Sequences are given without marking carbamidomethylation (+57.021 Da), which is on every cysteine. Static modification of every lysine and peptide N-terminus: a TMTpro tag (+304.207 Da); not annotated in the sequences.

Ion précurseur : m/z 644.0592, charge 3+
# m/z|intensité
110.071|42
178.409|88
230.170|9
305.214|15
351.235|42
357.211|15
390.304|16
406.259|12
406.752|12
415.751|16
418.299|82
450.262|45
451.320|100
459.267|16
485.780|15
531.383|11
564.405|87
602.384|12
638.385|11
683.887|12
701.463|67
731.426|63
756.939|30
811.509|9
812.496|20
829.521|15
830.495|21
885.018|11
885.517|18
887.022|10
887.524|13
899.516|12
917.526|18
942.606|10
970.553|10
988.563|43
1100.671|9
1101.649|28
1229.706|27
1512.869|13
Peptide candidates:
  LPSEVSALQHLK	near certain
Modified residues: only the fixed ones | Chemical formula: C75[13C]14H150N18[15N]4O24 | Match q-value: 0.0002 | Protein's organism: Homo sapiens | Measured neutral mass: 1929.156 Da | Residues whose order the peaks leave open: P2-S3
Fragment matches: y1 451.320; y2 564.405; y3 701.463; y3^2+ 351.235; y4 829.521; y5 942.606; y7 1100.671; y11 1512.869; y11^2+ 756.939; b1 418.299; b3 602.384; b4 731.426; b5 830.495; b6 917.526; b7 988.563; b8 1101.649; b9 1229.706; b10^2+ 683.887; y4-H2O 811.509; y4-NH3^2+ 406.752; b6-H2O 899.516; b7-H2O 970.553; a1 390.304; precursor-NH3^3+ 638.385; H immonium 110.071; tag ion 305.214

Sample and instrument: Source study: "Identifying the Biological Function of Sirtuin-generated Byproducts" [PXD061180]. The sample was taken from Homo sapiens. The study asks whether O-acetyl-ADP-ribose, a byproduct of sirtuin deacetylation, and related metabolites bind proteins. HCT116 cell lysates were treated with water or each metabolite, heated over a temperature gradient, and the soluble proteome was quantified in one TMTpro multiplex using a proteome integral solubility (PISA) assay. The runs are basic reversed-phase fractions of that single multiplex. The sample: strain: HCT116; material: cell lysate; extract: soluble fraction after 48-58 °C heat gradient; multiplexed treatments: water control, O-acetyl-ADP-ribose, ADP-ribose, nicotinamide, NAD, AMP (1 mM each). enzyme=trypsin. MS2 spectra: HCD, acquired on Orbitrap Fusion Lumos.